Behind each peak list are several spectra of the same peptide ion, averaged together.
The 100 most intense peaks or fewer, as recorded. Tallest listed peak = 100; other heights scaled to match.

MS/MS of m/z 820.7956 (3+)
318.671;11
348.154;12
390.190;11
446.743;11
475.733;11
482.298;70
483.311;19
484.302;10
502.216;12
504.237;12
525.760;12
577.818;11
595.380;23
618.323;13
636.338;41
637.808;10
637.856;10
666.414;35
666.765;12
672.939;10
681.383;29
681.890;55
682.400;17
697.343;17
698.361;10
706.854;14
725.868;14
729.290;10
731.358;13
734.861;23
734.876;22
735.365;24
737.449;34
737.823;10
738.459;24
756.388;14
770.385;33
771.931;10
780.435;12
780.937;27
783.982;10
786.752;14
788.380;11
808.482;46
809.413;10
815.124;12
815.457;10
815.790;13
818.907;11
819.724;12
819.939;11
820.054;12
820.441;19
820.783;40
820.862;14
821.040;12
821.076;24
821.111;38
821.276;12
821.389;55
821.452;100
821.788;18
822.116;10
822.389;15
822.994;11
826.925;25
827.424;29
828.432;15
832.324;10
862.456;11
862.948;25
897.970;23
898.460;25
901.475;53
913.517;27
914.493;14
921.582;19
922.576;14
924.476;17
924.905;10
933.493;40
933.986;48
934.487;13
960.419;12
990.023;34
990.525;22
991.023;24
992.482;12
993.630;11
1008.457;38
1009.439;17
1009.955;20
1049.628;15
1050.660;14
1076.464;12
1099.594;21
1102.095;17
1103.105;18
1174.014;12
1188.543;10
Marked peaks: [(482.298, "y4"), (595.380, "y5 +L"), (666.414, "y6 +A"), (737.449, "y7 +A"), (808.482, "y8 +A"), (921.582, "y9 +L"), (1049.628, "y11 +GA"), (681.383, "y14++ +PSQ"), (780.435, "y16++ +PT"), (1102.095, "y23++"), (636.338, "b6"), (318.671, "b6++"), (901.475, "b9 +PPA"), (734.876, "b15++"), (770.385, "b16++ +A"), (826.925, "b17++ +L"), (862.456, "b18++ +A"), (897.970, "b19++ +A"), (933.493, "b20++ +A"), (990.023, "b21++ +L"), (771.931, "y16-NH3++"), (618.323, "b6-H2O"), (697.343, "b14-H2O++"), (725.868, "b15-H2O++"), (924.476, "b20-H2O++"), (820.783, "parent+++"), (735.365, "b15++ 13C"), (738.459, "y7 13C"), (827.424, "b17++ 13C"), (898.460, "b19++ 13C"), (922.576, "y9 13C"), (933.986, "b20++ 13C"), (934.487, "b20++ 13C2"), (990.525, "b21++ 13C"), (991.023, "b21++ 13C2")]
Plausible peptides:
1. RTPPPSPPAPTPSQGALAAALPPLR (confidence 99%)
Molecular formula: C111H182N32O31
Explained intensity: 46%
Order taken from the database: R1-T2, P3-S6, P7-A9, P10-T11, P12-Q14, P22-R25

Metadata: The analysed material came from Zea mays. Fragmented by CID.